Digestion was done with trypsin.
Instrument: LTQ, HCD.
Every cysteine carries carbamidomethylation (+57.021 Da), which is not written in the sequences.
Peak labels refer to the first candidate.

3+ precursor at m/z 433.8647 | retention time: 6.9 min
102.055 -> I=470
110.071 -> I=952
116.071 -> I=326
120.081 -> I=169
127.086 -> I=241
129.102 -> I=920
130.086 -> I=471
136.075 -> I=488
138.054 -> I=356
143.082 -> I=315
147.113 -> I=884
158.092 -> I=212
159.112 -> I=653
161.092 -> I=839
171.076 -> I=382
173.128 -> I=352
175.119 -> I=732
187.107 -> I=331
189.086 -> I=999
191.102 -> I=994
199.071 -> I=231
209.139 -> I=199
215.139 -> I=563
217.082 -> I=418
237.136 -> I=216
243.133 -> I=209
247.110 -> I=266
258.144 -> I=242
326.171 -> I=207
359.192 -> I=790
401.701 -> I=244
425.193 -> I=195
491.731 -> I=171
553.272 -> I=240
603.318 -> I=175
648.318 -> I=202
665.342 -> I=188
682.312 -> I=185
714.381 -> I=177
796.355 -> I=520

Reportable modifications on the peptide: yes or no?
The answer is no.

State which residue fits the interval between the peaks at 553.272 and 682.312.
gap=129.040; residue=glutamate (E); residue mass=129.043

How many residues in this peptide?
It has 12 residues.

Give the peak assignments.
y1 147.11, y3 359.19, y5 553.27, y6 682.31, y7 796.36, y9²⁺ 491.73, b2 189.09, y1-H2O 129.10, y1-NH3 130.09, b2-H2O 171.08, a2 161.09, imm(E) 102.06, imm(H) 110.07

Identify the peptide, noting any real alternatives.
TSESVNEGHPDK
ID confidence: secure

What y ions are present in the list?
y1, y3, y5, y6, y7 and y9.